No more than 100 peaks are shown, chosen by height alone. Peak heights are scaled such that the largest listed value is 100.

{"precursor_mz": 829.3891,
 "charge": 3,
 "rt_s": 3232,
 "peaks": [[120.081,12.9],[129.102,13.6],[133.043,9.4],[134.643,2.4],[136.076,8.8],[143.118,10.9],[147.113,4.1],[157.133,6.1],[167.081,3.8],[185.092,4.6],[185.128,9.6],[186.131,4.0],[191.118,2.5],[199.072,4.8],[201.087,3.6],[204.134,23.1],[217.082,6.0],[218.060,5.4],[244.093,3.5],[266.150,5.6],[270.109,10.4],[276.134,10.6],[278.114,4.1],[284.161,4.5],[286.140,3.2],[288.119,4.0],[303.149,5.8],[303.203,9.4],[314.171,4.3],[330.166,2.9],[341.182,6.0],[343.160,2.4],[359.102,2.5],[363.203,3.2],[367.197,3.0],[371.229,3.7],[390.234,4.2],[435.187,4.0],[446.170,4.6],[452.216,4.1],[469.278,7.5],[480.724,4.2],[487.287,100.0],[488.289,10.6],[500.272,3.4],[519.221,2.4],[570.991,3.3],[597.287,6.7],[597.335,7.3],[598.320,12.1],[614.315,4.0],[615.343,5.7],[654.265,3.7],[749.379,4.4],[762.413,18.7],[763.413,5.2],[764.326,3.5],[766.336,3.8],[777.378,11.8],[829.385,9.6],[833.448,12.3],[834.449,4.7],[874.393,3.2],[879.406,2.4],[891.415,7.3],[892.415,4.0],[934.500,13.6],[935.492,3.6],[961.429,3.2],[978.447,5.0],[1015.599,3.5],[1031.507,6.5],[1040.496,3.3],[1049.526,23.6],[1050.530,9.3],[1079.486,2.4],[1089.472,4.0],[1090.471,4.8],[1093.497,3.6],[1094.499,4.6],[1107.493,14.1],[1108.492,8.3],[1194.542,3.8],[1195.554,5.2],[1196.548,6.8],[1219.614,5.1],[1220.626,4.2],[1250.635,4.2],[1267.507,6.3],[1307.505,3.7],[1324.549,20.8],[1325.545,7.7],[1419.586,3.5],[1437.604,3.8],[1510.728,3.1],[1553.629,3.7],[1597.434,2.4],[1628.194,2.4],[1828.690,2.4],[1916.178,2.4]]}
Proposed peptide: KLEENYNSEC[Carbamidomethyl]GIDTAFQPSVGK (prob. 99%)
Monoisotopic mass: 2485.1431 Da
Mass error: +0.9 ppm
Share of listed intensity explained: 76%
Bonds covered: 18 of 21
Source protein: Probable ATP-dependent RNA helicase DDX43 (DDX43, Q9NXZ2)
Species: Homo sapiens
Order not fixed by the main ion series: K1-E3, C10-G11
Peak assignments: 147.113 = y(1) | 204.134 = y(2) | 303.203 = y(3) | 390.234 = y(4) | 487.287 = y(5) | 615.343 = y(6) | 762.413 = y(7) | 833.448 = y(8) | 934.500 = y(9) | 1049.526 = y(10) | 371.229 = b(3) | 500.272 = b(4) | 614.315 = b(5) | 777.378 = b(6) | 891.415 = b(7) | 978.447 = b(8) | 1107.493 = b(9) | 1324.549 = b(11) | 129.102 = y(1)-H2O | 469.278 = y(5)-H2O | 597.335 = y(6)-H2O | 598.320 = y(6)-NH3 | 1031.507 = y(10)-H2O | 597.287 = b(5)-NH3 | 874.393 = b(7)-NH3 | 961.429 = b(8)-NH3 | 480.724 = b(8)-H2O++ | 1090.471 = b(9)-NH3 | 654.265 = b(11)-NH3++ | 749.379 = a(6) | 829.385 = parent+++ | 167.081 = internal PS-H2O | 185.092 = internal PS | 199.072 = internal SE-H2O | 217.082 = internal SE | 218.060 = internal C[Carbamidomethyl]G | 244.093 = internal EN | 266.150 = internal PSV-H2O | 270.109 = internal DTA-H2O | 276.134 = internal FQ | 278.114 = internal NY | 284.161 = internal PSV | 286.140 = internal GID | 288.119 = internal DTA | 330.166 = internal IDT | 341.182 = internal PSVG | 435.187 = internal DTAF | 446.170 = internal C[Carbamidomethyl]GID | 120.081 = imm F | 133.043 = imm C(cam) | 136.076 = imm Y | 488.289 = y(5) isotope | 763.413 = y(7) isotope | 834.449 = y(8) isotope | 892.415 = b(7) isotope | 1050.530 = y(10) isotope | 1108.492 = b(9) isotope | 1325.545 = b(11) isotope

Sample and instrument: Source species: Homo sapiens. Conditions of this sample: clinical group: histologically normal; time: adult; material: testis; extract: basic reversed-phase peptide fractionation; method: basic reversed-phase fractionation, LTQ Orbitrap Elite; fraction: 03. Protease for the digest: trypsin. Fragmented using HCD.